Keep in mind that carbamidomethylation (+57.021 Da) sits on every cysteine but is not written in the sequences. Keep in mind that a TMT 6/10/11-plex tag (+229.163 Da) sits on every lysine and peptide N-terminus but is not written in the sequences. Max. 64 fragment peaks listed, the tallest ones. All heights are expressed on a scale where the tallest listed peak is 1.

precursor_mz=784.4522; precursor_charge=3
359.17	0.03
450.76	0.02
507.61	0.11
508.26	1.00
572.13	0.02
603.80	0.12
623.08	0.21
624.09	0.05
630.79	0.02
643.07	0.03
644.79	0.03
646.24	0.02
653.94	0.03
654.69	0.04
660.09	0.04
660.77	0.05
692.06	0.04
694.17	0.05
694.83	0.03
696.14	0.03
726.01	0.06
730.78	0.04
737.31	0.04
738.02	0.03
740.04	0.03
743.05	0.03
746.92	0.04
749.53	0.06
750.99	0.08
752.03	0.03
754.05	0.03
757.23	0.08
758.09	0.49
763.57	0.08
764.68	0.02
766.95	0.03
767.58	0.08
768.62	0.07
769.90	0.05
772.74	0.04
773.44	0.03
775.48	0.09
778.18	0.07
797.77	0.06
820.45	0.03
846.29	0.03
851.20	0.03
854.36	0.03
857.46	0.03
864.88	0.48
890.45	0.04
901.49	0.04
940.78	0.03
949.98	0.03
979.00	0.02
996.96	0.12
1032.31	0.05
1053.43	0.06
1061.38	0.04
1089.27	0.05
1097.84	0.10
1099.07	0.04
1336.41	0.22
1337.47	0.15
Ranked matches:
#1 TLVKN[Deamidated]CIVLIDSTPYR (98%)
Intensity explained: 45%
Bonds covered: 5 of 15
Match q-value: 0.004
Protein match: Small ribosomal subunit protein eS8 (Rps8, P62242)
Order not shown by the fragments: T1-V3, K4-N5, C6-L9, I10-D11, S12-Y15
Interpreted peaks:
359.17	0.03 <unknown>
450.76	0.02 <unknown>
507.61	0.11 <unknown>
508.26	1.00 <b5²⁺>
572.13	0.02 <unknown>
603.80	0.12 <y13³⁺>
623.08	0.21 <y5>
624.09	0.05 <y5 13C>
630.79	0.02 <unknown>
643.07	0.03 <unknown>
644.79	0.03 <unknown>
646.24	0.02 <unknown>
653.94	0.03 <unknown>
654.69	0.04 <unknown>
660.09	0.04 <unknown>
660.77	0.05 <unknown>
692.06	0.04 <unknown>
694.17	0.05 <unknown>
694.83	0.03 <unknown>
696.14	0.03 <unknown>
726.01	0.06 <unknown>
730.78	0.04 <unknown>
737.31	0.04 <unknown>
738.02	0.03 <unknown>
740.04	0.03 <unknown>
743.05	0.03 <unknown>
746.92	0.04 <unknown>
749.53	0.06 <unknown>
750.99	0.08 <b9²⁺>
752.03	0.03 <unknown>
754.05	0.03 <unknown>
757.23	0.08 <unknown>
758.09	0.49 <unknown>
763.57	0.08 <unknown>
764.68	0.02 <unknown>
766.95	0.03 <unknown>
767.58	0.08 <unknown>
768.62	0.07 <unknown>
769.90	0.05 <unknown>
772.74	0.04 <unknown>
773.44	0.03 <unknown>
775.48	0.09 <unknown>
778.18	0.07 <unknown>
797.77	0.06 <unknown>
820.45	0.03 <unknown>
846.29	0.03 <unknown>
851.20	0.03 <unknown>
854.36	0.03 <unknown>
857.46	0.03 <unknown>
864.88	0.48 <b11²⁺>
890.45	0.04 <unknown>
901.49	0.04 <unknown>
940.78	0.03 <unknown>
949.98	0.03 <unknown>
979.00	0.02 <unknown>
996.96	0.12 <unknown>
1032.31	0.05 <unknown>
1053.43	0.06 <unknown>
1061.38	0.04 <unknown>
1089.27	0.05 <b15²⁺>
1097.84	0.10 <unknown>
1099.07	0.04 <unknown>
1336.41	0.22 <y11>
1337.47	0.15 <y11 13C>

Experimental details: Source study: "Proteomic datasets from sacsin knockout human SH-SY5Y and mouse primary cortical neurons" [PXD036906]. Sample: Mus musculus. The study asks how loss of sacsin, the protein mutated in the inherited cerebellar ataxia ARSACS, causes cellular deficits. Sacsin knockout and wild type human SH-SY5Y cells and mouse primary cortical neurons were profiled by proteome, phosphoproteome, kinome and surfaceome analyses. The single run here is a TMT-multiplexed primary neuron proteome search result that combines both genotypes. Digest: trypsin. Fragmentation: CID. Low-resolution MS/MS; allow 0.5 m/z on fragment masses.